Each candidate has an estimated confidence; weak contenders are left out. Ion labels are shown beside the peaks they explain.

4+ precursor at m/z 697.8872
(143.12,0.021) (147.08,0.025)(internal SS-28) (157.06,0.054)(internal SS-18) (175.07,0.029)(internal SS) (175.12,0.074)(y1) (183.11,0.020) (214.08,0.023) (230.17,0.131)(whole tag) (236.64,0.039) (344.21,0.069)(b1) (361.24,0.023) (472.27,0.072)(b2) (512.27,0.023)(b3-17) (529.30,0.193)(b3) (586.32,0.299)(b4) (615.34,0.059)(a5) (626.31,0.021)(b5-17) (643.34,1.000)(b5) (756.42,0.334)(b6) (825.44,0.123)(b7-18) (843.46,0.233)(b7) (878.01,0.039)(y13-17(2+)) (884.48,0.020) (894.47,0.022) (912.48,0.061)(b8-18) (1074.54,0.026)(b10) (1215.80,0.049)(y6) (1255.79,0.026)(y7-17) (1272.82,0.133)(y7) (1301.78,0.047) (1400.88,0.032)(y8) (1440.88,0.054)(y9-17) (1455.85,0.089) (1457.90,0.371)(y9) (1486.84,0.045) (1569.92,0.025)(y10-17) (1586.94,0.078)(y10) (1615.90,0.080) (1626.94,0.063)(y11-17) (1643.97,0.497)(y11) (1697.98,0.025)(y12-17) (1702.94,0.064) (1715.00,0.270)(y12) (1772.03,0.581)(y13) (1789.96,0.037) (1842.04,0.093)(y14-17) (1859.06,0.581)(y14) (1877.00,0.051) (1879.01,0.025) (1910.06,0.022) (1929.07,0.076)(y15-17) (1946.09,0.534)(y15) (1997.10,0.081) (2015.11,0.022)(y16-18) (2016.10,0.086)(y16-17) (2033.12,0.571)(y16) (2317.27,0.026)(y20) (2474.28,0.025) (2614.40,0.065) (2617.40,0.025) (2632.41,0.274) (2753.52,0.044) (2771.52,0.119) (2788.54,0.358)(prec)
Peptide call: [TMT6plex]-NQGGGLSSSGAGEGQGPK[TMT6plex]K[TMT6plex]QTR
ID confidence: 99%
Molecular formula: C107[13C]12H201N34[15N]3O39
Mass error: +0.0 ppm
Cleavages seen: 17 of 21
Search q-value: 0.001
Source protein: Bifunctional glutamate/proline--tRNA ligase (EPRS1, P07814)
Residues: 992-1013
Species: Homo sapiens
Stretches of unproven order: P17-T21

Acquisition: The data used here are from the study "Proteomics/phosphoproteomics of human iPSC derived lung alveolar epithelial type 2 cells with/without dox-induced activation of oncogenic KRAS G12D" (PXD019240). Organism of origin: Homo sapiens. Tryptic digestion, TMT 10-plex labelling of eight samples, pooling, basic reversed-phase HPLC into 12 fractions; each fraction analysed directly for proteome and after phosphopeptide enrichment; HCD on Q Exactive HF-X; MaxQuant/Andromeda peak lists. Sample conditions: strain: iPSC line with NKX2-1 GFP and SFTPC tdTomato reporters; material: iPSC-derived alveolar epithelial type 2 cells; genotype: doxycycline-inducible KRAS G12D in AAVS1; extract: whole proteome; tmt mix: doxycycline vs vehicle. Enzyme: trypsin. Instrument used: Q Exactive HF-X. Multiply charged fragments may be listed at their singly charged m/z, since the data were charge-deconvoluted.